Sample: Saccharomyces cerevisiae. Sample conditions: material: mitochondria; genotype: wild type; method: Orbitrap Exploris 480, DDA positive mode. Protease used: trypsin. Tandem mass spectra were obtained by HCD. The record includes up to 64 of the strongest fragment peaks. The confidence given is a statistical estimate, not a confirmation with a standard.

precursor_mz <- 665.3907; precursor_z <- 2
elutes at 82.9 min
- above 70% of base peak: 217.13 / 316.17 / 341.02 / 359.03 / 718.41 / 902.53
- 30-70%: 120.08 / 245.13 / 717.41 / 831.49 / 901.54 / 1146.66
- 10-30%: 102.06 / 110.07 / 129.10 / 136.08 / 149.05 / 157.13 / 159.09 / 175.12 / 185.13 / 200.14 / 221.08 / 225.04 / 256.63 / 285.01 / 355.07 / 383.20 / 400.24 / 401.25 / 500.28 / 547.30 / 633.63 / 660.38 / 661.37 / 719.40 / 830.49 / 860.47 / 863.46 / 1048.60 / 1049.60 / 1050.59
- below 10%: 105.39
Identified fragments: y1+ (175.12), y3+ (400.24), y4+ (547.30), y5+ (660.38), y6+ (717.41), y7+ (830.49), y8+ (901.54), y9+ (1048.60), b2+ (185.13), b5+ (500.28), y3-NH3+ (383.20), a2+ (157.13), internal-PFA (316.17), immonium F (120.08), y9+ isotope (1049.60)
Likeliest peptide: ALPFALGIFPQR (prob. 0.99)
Formula: C65H100N16O14; Monoisotopic mass: 1328.7605 Da; Precursor mass error: +4.8 ppm; Explained intensity: 33%; Backbone bonds with an ion: 9 of 11; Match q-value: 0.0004; Measured neutral mass: 1328.767 Da; Termini: one end was not made by the enzyme